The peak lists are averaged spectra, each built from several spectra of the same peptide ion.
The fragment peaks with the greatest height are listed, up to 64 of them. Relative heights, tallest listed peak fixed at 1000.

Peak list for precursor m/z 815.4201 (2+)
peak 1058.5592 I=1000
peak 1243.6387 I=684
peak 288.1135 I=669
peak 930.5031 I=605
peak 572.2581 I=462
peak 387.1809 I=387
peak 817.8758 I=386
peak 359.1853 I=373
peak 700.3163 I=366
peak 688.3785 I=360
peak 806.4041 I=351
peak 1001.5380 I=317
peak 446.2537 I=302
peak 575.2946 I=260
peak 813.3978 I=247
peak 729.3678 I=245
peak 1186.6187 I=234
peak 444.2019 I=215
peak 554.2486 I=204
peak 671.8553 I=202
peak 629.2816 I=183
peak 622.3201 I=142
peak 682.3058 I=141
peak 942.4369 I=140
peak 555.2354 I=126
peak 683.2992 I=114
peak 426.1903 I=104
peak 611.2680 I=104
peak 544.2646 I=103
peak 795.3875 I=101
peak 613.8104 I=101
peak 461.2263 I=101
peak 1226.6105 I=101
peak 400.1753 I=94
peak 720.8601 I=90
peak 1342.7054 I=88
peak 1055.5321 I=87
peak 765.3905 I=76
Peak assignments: {"y10+": 1058.56, "y12+": 1243.64, "b3+": 288.11, "y8+": 930.50, "b6+": 572.26, "b4+": 387.18, "a4+": 359.19, "b8+": 700.32, "y6+": 688.38, "p-H2O++": 806.40, "y9+": 1001.54, "y4+": 446.25, "y5+": 575.29, "b9+": 813.40, "y14++": 729.37, "y11+": 1186.62, "b5+": 444.20, "b6-H2O+": 554.25, "y13++": 671.86, "b7+": 629.28, "y12++": 622.32, "b8-H2O+": 682.31, "b10+": 942.44, "b6-NH3+": 555.24, "b8-NH3+": 683.30, "b5-H2O+": 426.19, "b7-H2O+": 611.27, "a6+": 544.26, "b9-H2O+": 795.39, "y12-NH3++": 613.81, "y12-NH3+": 1226.61, "int. DVGQ": 400.18, "y14-NH3++": 720.86, "y13+": 1342.71, "b11+": 1055.53}
Peptide call: TADVGQGAIELEGLEK 99%
Mods: none
Formula: C69H116N18O27
Calculated monoisotopic mass: 1628.8257 Da
Intensity explained: 94%
Residues the ladder does not order: T1-A2, G13-K16

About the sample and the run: The sample originates from Zea mays. Fragmentation used: CID.